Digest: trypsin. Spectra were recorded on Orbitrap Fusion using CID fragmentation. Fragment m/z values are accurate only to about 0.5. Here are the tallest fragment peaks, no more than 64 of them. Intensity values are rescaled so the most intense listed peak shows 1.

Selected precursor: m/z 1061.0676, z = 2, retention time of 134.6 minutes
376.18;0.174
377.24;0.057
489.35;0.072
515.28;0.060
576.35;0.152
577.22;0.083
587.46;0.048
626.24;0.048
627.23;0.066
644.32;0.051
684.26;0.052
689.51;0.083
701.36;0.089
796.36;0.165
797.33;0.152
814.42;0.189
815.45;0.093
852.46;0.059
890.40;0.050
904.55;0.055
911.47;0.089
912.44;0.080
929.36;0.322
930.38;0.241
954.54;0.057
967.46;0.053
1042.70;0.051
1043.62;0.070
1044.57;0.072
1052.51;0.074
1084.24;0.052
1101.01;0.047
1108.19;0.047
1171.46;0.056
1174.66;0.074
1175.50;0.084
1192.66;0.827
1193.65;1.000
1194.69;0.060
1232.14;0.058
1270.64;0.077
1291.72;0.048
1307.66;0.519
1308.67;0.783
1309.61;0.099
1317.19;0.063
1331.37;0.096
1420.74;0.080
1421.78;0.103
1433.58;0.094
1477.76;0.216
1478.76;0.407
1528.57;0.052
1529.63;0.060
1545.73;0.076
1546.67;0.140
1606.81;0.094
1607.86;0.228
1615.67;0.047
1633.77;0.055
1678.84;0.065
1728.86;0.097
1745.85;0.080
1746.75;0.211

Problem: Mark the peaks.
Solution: y1 376.18 | y1 isotope 377.24 | y2 489.35 | b5 515.28 | y3 576.35 | b6-H2O 626.24 | b6-NH3 627.23 | b6 644.32 | b7-NH3 684.26 | y4 689.51 | b7 701.36 | b8-H2O 796.36 | b8 814.42 | b8 isotope 815.45 | y5 852.46 | b9-H2O 911.47 | b9 929.36 | b9 isotope 930.38 | y8-H2O 1174.66 | y8 1192.66 | y9 1307.66 | y10 1420.74 | y11 1477.76 | b14 1545.73 | y12 1606.81 | b15-NH3 1615.67 | b16-NH3 1728.86 | b16 1745.85

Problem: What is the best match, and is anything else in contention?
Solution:
* ITQTAEGLDPENYLSIK[+229.1629] [firm]

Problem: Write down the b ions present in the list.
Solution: b5, b6, b7, b8, b9, b14 and b16.

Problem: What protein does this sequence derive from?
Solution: Nidogen-2 (NID2, Q14112), residues 629 to 645.

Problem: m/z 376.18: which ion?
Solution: You are looking at y1 at m/z 376.18, which corresponds to the last residue (K), charge 1+.